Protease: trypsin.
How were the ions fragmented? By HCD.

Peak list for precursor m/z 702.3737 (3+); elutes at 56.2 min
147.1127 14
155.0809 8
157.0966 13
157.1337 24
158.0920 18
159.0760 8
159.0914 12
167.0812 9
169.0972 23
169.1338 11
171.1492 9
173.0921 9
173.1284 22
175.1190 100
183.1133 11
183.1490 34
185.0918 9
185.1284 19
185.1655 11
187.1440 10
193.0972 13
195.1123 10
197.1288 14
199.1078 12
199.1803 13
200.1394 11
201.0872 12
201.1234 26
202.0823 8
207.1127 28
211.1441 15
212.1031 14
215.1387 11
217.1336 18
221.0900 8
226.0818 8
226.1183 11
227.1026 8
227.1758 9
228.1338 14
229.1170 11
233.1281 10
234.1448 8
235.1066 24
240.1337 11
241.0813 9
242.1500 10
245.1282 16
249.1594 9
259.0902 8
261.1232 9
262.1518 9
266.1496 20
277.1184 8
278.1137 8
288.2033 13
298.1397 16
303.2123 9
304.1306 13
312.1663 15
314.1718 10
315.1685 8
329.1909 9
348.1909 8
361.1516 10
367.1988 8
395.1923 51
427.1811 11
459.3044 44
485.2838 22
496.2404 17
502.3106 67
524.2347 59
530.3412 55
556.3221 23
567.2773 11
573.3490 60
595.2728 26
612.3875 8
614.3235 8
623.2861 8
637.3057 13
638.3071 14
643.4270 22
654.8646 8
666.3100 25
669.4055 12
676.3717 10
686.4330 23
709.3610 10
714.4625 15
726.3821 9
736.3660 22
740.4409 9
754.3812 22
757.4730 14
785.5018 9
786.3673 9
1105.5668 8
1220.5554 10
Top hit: unidentified